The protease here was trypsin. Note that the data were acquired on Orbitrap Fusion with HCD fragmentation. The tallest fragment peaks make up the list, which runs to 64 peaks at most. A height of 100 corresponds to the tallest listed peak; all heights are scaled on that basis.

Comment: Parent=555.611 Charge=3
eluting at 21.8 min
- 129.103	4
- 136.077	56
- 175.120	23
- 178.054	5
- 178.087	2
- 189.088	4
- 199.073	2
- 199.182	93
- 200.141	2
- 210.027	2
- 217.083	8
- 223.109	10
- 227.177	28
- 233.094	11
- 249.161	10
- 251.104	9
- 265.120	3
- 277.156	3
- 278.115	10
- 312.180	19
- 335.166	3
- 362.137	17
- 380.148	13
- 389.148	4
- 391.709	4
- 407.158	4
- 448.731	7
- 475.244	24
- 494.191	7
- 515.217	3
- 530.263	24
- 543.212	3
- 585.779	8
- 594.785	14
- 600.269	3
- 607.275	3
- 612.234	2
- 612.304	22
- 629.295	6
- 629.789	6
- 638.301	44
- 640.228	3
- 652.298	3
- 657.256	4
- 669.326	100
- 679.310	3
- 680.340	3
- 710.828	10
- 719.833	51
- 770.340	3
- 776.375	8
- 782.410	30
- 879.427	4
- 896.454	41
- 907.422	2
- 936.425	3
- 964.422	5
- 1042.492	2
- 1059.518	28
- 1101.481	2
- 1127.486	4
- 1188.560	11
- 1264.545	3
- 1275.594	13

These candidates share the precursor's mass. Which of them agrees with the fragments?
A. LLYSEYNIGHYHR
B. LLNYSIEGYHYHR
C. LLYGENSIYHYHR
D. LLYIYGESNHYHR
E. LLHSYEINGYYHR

A. b and y ions with a match: 19 for A, 7 for B, 9 for C, 9 for D and 7 for E.

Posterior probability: 0.99
Peaks accounted for: 175.12 [y1+ +R] | 312.18 [y2+ +H] | 475.24 [y3+ +Y] | 612.30 [y4+ +H] | 669.33 [y5+ +G] | 335.17 [y5++] | 782.41 [y6+ +I] | 391.71 [y6++] | 896.45 [y7+ +N] | 448.73 [y7++] | 1059.52 [y8+ +Y] | 530.26 [y8++] | 1188.56 [y9+ +E] | 594.79 [y9++] | 1275.59 [y10+ +S] | 638.30 [y10++] | 719.83 [y11++ +Y] | 776.38 [y12++ +L] | 227.18 [b2+ +LL] | 652.30 [y5-NH3+] | 879.43 [y7-NH3+] | 1042.49 [y8-NH3+] | 585.78 [y9-H2O++] | 629.30 [y10-H2O++] | 629.79 [y10-NH3++] | 710.83 [y11-H2O++] | 199.18 [a2+] | 189.09 [internal-SE-CO] | 199.07 [internal-SE-H2O] | 217.08 [internal-SE] | 223.11 [internal-YS-CO] | 233.09 [internal-YS-H2O] | 249.16 [internal-LY-CO] | 251.10 [internal-YS] | 277.16 [internal-LY] | 278.12 [internal-YN] | 362.14 [internal-YSE-H2O] | 380.15 [internal-YSE] | 389.15 [internal-EYN-H2O] | 407.16 [internal-EYN] | 494.19 [internal-SEYN] | 543.21 [internal-YSEY] | 136.08 [immonium Y]